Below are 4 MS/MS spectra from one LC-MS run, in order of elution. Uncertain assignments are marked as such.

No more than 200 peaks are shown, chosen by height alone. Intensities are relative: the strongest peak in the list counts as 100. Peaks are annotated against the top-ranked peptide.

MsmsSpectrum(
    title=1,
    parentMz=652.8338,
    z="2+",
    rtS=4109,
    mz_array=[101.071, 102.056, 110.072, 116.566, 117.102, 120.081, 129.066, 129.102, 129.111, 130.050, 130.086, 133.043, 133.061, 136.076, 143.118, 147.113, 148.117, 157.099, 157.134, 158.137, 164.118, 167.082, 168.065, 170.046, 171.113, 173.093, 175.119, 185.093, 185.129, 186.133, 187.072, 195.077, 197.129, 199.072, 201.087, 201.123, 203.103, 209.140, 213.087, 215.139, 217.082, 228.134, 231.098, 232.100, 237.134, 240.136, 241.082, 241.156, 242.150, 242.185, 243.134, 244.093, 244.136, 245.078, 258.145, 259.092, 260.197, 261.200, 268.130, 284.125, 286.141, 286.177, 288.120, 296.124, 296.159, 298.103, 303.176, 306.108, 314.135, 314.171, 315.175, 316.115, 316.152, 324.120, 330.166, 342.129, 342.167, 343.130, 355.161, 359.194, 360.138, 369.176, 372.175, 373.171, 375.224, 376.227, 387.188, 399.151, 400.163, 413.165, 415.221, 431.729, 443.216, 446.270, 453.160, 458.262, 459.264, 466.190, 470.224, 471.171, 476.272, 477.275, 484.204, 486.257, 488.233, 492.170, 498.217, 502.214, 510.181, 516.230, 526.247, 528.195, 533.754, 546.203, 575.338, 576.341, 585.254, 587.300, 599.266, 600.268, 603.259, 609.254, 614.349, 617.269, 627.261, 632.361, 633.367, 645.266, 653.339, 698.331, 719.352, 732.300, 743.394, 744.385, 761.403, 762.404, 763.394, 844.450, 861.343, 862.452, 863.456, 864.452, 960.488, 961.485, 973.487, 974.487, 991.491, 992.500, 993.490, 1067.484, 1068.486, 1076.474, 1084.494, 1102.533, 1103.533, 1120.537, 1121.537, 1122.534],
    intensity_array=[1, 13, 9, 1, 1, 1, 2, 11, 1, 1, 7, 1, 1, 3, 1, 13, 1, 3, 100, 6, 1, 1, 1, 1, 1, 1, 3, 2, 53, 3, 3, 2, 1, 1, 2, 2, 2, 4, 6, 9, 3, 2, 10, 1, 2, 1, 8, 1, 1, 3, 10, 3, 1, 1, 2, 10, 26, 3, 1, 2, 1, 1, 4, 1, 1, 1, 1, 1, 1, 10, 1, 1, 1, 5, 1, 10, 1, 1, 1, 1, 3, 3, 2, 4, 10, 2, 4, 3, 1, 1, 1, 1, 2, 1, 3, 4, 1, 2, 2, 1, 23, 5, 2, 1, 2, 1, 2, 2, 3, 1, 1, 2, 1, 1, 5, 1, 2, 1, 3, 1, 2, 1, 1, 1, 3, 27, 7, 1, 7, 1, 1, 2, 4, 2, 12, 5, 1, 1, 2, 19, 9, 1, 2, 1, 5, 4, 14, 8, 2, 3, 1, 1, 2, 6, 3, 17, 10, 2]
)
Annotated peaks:
mz,ion
147.113,y1
260.197,y2
375.224,y3
476.272,y4
575.338,y5
632.361,y6
761.403,y7
862.452,y8
431.729,y8(2+)
991.491,y9
1120.537,y10
185.129,b2
314.171,b3
443.216,b4
129.102,y1-H2O
130.086,y1-NH3
242.185,y2-H2O
458.262,y4-H2O
614.349,y6-H2O
743.394,y7-H2O
744.385,y7-NH3
973.487,y9-H2O
1102.533,y10-H2O
296.159,b3-H2O
526.247,b5-H2O
157.134,a2
286.177,a3
415.221,a4
157.099,int GV
187.072,int EG
199.072,int TD-H2O
201.123,int VT
203.103,int ET-CO
213.087,int ET-H2O
215.139,int LE-CO
217.082,int TD
231.098,int ET
240.136,int GVT-H2O
241.082,int EE-H2O
243.134,int LE
258.145,int GVT
259.092,int EE
268.130,int EGV-H2O
286.141,int EGV
288.120,int TEG
316.152,int VTD
330.166,int TDL
342.129,int EET-H2O
360.138,int EET
372.175,int LEE
373.171,int GVTD
387.188,int TEGV
102.056,imm(E)
148.117,y1 iso1
158.137,a2 iso1
186.133,b2 iso1
232.100,int ET iso1
244.136,int LE iso1
261.200,y2 iso1
315.175,b3 iso1
343.130,int EET-H2O iso1
376.227,y3 iso1
459.264,y4-H2O iso1
477.275,y4 iso1
576.341,y5 iso1
633.367,y6 iso1
762.404,y7 iso1
863.456,y8 iso1
864.452,y8 iso2
974.487,y9-H2O iso1
992.500,y9 iso1
1103.533,y10-H2O iso1
1121.537,y10 iso1
1122.534,y10 iso2
Rank 1: ALEETEGVTDLK
Assignment confidence: confident, 99%
Mods: none
Elemental formula: C55H93N13O23

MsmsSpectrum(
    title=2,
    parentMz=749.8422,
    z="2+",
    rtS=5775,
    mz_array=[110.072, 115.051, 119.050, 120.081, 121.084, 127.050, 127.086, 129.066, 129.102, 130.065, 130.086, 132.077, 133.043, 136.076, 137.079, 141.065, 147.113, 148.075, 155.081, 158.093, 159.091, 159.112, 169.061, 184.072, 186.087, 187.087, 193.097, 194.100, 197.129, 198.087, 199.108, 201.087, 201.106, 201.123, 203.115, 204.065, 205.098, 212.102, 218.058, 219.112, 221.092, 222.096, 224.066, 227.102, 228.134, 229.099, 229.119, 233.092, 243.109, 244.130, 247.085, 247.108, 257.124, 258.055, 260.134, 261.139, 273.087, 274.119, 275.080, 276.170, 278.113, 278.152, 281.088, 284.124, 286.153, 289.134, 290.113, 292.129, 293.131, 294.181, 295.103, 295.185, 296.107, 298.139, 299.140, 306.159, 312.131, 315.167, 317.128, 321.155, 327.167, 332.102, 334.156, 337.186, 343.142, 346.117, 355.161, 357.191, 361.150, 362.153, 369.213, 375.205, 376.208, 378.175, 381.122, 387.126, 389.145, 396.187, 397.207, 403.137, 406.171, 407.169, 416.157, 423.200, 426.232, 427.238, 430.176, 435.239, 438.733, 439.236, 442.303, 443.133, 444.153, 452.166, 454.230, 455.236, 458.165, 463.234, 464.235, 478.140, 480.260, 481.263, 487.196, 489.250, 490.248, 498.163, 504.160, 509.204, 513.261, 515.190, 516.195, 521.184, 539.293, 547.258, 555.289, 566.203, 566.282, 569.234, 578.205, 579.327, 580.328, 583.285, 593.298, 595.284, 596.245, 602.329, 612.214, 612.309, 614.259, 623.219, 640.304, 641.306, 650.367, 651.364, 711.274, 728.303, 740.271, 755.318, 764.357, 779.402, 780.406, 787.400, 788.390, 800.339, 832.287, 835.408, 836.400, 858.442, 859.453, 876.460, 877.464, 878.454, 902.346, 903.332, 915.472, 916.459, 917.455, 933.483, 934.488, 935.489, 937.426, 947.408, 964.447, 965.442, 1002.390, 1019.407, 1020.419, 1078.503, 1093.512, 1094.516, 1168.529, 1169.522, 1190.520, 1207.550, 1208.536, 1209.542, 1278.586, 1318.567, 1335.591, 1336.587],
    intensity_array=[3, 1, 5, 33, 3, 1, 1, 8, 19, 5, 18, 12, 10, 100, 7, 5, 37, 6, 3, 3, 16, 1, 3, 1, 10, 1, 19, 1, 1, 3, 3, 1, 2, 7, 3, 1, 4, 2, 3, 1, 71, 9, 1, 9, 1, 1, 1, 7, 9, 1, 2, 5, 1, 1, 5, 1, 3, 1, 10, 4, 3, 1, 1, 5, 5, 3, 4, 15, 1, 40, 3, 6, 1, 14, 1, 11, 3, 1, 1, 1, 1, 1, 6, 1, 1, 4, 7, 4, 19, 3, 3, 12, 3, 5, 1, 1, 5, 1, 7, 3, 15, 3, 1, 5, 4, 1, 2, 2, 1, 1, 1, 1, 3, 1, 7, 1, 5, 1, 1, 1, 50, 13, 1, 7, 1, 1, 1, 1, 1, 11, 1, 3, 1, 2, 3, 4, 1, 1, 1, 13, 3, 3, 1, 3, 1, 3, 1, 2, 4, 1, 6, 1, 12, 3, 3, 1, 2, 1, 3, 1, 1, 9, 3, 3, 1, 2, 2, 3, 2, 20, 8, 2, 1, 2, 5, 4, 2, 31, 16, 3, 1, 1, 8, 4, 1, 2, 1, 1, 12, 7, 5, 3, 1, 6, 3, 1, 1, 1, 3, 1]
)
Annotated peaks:
mz,ion
147.113,y1
294.181,y2
480.260,y3
579.327,y4
650.367,y5
779.402,y6
876.460,y7
438.733,y7(2+)
933.483,y8
1093.512,y9
547.258,y9(2+)
1207.550,y10
1278.586,y11
221.092,b2
292.129,b3
406.171,b4
566.203,b5
623.219,b6
129.102,y1-H2O
130.086,y1-NH3
276.170,y2-H2O
463.234,y3-NH3
858.442,y7-H2O
915.472,y8-H2O
916.459,y8-NH3
1190.520,y10-NH3
274.119,b3-H2O
389.145,b4-NH3
832.287,b8-NH3
902.346,b9-H2O
903.332,b9-NH3
1002.390,b10-NH3
193.097,a2
378.175,a4
127.086,int GP-CO
129.066,int GA
155.081,int GP
158.093,int AN-CO
186.087,int AN
199.108,int PE-CO
201.087,int EA
218.058,int C[Carbamidomethyl]G
227.102,int PE
243.109,int GAN
247.085,int NC[Carbamidomethyl]-CO
275.080,int NC[Carbamidomethyl]
284.124,int GPE
286.153,int VW
298.139,int PEA
306.159,int WF-CO
332.102,int NC[Carbamidomethyl]G
334.156,int WF
346.117,int ANC[Carbamidomethyl]
355.161,int GPEA
357.191,int AVW
397.207,int PEAV
403.137,int GANC[Carbamidomethyl]
444.153,int C[Carbamidomethyl]GPE
583.285,int PEAVW
120.081,imm(F)
133.043,imm(C(cam))
136.076,imm(Y)
159.091,imm(W)
121.084,imm(F) iso1
137.079,imm(Y) iso1
194.100,a2 iso1
222.096,b2 iso1
293.131,b3 iso1
295.185,y2 iso1
299.140,int PEA iso1
481.263,y3 iso1
580.328,y4 iso1
780.406,y6 iso1
859.453,y7-H2O iso1
877.464,y7 iso1
917.455,y8-NH3 iso1
934.488,y8 iso1
935.489,y8 iso2
1094.516,y9 iso1
Rank 1: YGANC[Carbamidomethyl]GPEAVWFK
Assignment confidence: confident, 99%
Mods: carbamidomethylation on C5
Elemental formula: C69H95N17O19S

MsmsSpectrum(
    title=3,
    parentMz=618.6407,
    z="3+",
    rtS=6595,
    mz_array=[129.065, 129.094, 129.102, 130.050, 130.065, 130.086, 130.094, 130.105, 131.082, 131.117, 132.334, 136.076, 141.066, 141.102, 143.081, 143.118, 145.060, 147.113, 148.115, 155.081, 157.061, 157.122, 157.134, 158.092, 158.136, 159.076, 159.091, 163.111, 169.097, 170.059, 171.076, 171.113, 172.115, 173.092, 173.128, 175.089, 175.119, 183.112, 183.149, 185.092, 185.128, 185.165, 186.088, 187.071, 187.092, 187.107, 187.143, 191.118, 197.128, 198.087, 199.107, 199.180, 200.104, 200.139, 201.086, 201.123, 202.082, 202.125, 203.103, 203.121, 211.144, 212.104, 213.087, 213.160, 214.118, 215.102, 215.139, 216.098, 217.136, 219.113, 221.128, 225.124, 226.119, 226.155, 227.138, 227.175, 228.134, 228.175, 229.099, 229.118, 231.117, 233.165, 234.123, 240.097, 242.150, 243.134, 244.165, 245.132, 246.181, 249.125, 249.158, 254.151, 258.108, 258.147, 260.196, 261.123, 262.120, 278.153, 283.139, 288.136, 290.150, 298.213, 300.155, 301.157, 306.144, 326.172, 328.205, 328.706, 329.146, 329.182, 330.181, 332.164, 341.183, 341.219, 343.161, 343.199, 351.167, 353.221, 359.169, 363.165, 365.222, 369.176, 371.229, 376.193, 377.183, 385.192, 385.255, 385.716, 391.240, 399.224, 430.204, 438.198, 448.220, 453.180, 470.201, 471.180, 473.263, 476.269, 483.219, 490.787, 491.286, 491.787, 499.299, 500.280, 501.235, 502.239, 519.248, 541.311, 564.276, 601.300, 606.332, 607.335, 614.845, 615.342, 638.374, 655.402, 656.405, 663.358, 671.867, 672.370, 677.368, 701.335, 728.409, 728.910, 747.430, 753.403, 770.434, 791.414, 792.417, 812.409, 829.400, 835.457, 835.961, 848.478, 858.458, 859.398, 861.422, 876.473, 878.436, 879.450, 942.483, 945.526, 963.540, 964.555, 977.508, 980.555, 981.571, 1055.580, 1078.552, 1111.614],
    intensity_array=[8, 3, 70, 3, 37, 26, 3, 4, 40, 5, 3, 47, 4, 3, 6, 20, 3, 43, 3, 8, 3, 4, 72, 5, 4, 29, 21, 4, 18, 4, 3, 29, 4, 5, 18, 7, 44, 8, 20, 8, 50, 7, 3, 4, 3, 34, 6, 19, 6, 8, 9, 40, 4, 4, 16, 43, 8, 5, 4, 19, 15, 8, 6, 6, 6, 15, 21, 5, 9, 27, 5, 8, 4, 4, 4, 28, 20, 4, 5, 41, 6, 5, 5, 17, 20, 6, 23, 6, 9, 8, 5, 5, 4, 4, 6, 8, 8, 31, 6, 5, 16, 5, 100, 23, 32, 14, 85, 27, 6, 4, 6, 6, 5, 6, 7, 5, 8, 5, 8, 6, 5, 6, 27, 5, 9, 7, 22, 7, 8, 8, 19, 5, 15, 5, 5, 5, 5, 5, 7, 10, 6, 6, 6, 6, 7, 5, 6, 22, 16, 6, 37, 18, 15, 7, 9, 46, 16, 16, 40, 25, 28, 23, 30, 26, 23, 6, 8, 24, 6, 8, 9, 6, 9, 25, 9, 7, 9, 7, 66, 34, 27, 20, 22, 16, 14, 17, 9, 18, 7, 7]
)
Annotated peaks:
mz,ion
147.113,y1
278.153,y2
391.240,y3
606.332,y6
677.368,y7
791.414,y8
878.436,y9
977.508,y10
1078.552,y11
159.076,b2
306.144,b3
377.183,b4
448.220,b5
519.248,b6
129.102,y1-H2O
130.086,y1-NH3
261.123,y2-NH3
330.181,y7-H2O(2+)
861.422,y9-NH3
141.066,b2-H2O
288.136,b3-H2O
359.169,b4-H2O
430.204,b5-H2O
859.398,b9-H2O
131.082,a2
198.087,int AGS-H2O
214.118,int AAA
216.098,int AGS
290.150,int AFA
329.146,int AEQ
329.182,int QTV
343.161,int AAAE
148.115,y1 iso1
607.335,y6 iso1
792.417,y8 iso1
Rank 1: SAFAAAEQTVSNAGSAIMK
Assignment confidence: possible, 50%
Next best: SAFAAAEQTVSNAGSALMK [possible, 50%]
I/L variants: identical fragment masses.
Likely co-fragmented peptide: ALDVLNFTPLNNRPIR, 3+, precursor 618.35. Ions: y1 175.119, b2 185.128, b3 300.155, y3 385.255, b4 399.224, y5 655.402

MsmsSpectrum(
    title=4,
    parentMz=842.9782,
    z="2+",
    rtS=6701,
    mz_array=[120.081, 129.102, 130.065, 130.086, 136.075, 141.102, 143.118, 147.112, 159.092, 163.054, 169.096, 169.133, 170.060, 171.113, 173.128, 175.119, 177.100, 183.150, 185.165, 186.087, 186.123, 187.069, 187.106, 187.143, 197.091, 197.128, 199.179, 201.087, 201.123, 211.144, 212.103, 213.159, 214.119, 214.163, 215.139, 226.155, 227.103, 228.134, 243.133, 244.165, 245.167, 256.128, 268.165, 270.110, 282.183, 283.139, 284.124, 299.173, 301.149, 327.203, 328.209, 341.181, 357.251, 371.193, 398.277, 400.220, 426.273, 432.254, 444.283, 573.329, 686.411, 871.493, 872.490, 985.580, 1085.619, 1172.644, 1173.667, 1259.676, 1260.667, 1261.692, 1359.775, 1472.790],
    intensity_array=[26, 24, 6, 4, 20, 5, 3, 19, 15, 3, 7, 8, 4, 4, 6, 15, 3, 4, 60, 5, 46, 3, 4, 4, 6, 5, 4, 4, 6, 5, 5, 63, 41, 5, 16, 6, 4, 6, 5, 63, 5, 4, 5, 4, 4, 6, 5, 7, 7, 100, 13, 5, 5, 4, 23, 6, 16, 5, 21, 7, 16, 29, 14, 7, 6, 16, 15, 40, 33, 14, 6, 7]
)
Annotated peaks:
mz,ion
147.112,y1
244.165,y2
357.251,y3
444.283,y4
573.329,y5
686.411,y6
1085.619,y10
1172.644,y11
1259.676,y12
1472.790,y14
213.159,b2
327.203,b3
426.273,b4
871.493,b9
129.102,y1-H2O
130.086,y1-NH3
226.155,y2-H2O
185.165,a2
398.277,a4
143.118,int LG-CO
169.096,int VS-H2O
171.113,int LG
173.128,int SL-CO
183.150,int LP-CO
186.087,int GQ
186.123,int VN-CO
187.106,int VS
187.143,int TL-CO
197.128,int TL-H2O
201.123,int SL
211.144,int LP
214.119,int VN
215.139,int TL
243.133,int LE
283.139,int NVS-H2O
299.173,int LGQ
301.149,int NVS
371.193,int QLE
400.220,int VNVS
214.163,b2 iso1
245.167,y2 iso1
328.209,b3 iso1
872.490,b9 iso1
Rank 1: IVNVSSTLGQLESLPK
Assignment confidence: confident, 99%
Mods: none
Elemental formula: C74H129N19O25

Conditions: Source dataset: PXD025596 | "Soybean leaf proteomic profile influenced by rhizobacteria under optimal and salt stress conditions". Organism of origin: Glycine max. Soybean seeds were inoculated with the rhizobacteria Rhizobium sp. SL42, Hydrogenophaga sp. SL48, or both, with or without Bradyrhizobium japonicum, and grown under optimal or 150 mM NaCl conditions. Leaf proteomes were compared between inoculated and control plants to study growth promotion and salt stress responses. The sample: material: leaf; setting: growth chamber, vermiculite; time: 28 days after planting. The proteins were cleaved with trypsin. Which instrument? Q Exactive HF.